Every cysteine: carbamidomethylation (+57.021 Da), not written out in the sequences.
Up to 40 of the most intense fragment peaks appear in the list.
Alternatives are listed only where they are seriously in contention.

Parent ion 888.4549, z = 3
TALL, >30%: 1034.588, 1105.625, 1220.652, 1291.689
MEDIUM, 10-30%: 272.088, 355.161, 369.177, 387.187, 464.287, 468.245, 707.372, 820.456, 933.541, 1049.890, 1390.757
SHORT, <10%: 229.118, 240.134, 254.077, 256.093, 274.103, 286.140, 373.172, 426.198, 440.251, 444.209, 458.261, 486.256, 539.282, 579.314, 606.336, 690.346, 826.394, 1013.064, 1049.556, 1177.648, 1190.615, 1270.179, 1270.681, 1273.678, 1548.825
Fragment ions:
606.336	y5
1190.615	y10
707.372	y12-H2O++
Best match: DAPHGFAVTHAQQLNEDLLGFLNR
Probability: 60%
Competing matches: none close
Neutral mass: 2662.343 Da
Likely also present: LDGTVADATLLQDGFLK, 2+, precursor 888.97. Ions: b2 229.118, b3 286.140, b4 387.187, y4 464.287, b5 486.256, y5 579.314, y7 820.456, y8 933.541, y9 1034.588, y10 1105.625, y11 1220.652, y12 1291.689, y13 1390.757, y15 1548.825

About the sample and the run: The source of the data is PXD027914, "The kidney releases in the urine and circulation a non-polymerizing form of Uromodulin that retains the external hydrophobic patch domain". Sample details: organism: Homo sapiens; method: Orbitrap Fusion Lumos, trypsin digest, EThcD. Cleaved with trypsin. Fragmentation by HCD.